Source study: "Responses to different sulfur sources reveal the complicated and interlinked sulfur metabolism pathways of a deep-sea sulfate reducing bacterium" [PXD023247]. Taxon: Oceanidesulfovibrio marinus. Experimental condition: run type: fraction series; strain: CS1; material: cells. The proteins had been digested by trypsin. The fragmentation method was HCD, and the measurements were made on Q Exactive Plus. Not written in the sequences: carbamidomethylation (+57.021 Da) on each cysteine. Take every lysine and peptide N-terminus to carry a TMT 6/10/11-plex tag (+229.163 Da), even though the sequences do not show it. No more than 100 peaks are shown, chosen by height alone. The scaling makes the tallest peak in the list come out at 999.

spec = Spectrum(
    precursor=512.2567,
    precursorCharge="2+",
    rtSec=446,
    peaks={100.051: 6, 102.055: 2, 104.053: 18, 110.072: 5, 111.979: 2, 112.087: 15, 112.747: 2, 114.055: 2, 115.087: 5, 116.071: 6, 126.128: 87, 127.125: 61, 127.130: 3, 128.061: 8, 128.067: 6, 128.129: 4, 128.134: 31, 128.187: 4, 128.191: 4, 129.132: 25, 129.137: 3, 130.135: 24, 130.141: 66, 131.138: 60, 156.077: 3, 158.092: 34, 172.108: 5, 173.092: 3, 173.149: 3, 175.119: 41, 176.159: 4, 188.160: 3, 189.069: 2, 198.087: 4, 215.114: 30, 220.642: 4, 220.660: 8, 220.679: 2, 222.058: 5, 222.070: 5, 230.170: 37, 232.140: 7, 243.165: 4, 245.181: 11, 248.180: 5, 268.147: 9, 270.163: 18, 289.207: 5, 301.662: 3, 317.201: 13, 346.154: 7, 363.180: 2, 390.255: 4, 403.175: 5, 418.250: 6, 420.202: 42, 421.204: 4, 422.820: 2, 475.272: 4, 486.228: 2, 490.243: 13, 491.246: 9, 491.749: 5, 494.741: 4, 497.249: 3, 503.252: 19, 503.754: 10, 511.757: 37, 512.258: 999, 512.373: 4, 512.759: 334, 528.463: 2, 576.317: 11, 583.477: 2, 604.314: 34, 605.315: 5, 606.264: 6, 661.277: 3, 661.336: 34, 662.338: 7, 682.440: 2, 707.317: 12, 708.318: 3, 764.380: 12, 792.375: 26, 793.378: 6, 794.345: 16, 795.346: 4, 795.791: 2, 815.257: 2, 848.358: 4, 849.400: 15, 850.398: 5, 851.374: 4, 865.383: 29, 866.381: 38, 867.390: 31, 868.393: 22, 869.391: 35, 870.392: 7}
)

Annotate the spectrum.
m/z 175.119: y1+ +R
m/z 232.140: y2+ +G
m/z 363.180: y3+ +M
m/z 420.202: y4+ +G
m/z 606.264: y6+ +GE
m/z 707.317: y7+ +T
m/z 317.201: b1+ +S
m/z 418.250: b2+ +T
m/z 475.272: b3+ +G
m/z 604.314: b4+ +E
m/z 661.336: b5+ +G
m/z 792.375: b6+ +M
m/z 849.400: b7+ +G
m/z 158.092: y1-NH3+
m/z 215.114: y2-NH3+
m/z 346.154: y3-NH3+
m/z 403.175: y4-NH3+
m/z 289.207: a1+
m/z 390.255: a2+
m/z 576.317: a4+
m/z 764.380: a6+
m/z 503.252: precursor-H2O++
m/z 512.258: precursor++
m/z 189.069: internal GM
m/z 102.055: immonium E
m/z 104.053: immonium M
m/z 112.087: immonium R-NH3
m/z 230.170: tag ion
m/z 126.128: reporter
m/z 127.125: reporter
m/z 127.130: reporter
m/z 128.129: reporter
m/z 128.134: reporter
m/z 129.132: reporter
m/z 129.137: reporter
m/z 130.135: reporter
m/z 130.141: reporter
m/z 131.138: reporter
m/z 421.204: y4+ 13C
m/z 503.754: precursor-H2O++ 13C
m/z 512.759: precursor++ 13C
m/z 605.315: b4+ 13C
m/z 662.338: b5+ 13C
m/z 708.318: y7+ 13C
m/z 793.378: b6+ 13C
m/z 850.398: b7+ 13C

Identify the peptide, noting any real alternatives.
  STGEGMGR, probability 0.99